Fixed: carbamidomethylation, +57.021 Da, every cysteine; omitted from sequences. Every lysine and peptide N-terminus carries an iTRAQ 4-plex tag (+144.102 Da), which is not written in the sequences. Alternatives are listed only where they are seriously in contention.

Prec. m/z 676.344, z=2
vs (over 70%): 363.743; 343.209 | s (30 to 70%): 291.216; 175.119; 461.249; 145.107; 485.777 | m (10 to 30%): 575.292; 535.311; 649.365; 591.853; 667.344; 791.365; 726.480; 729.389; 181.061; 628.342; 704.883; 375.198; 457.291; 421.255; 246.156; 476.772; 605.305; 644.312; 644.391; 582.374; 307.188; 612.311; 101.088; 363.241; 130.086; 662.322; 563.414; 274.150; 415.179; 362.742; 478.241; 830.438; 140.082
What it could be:
1. ETFTTGLDAPR - 90%
Chemical formula: C56[13C]3H94N15[15N]O20; Cleavages seen: 7 of 10; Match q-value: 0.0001; Species: Homo sapiens; Order taken from the database: G6-D8, A9-P10
Peaks accounted for:
  145.11 intact tag
  175.12 y1+
  246.16 a1+
  274.15 b1+
  343.21 y3+
  375.20 b2+
  605.31 b4-H2O+
  628.34 y6+
  667.34 precursor-H2O++
  729.39 y7+
  830.44 y8+

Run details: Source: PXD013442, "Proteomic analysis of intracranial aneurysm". Sample: Homo sapiens. Conditions of this sample: material: brain vessel tissue; groups in itraq mix: control and three intracranial aneurysm subgroups (pooled). Protease used: trypsin. The fragmentation method was HCD, and the measurements were made on LTQ Orbitrap.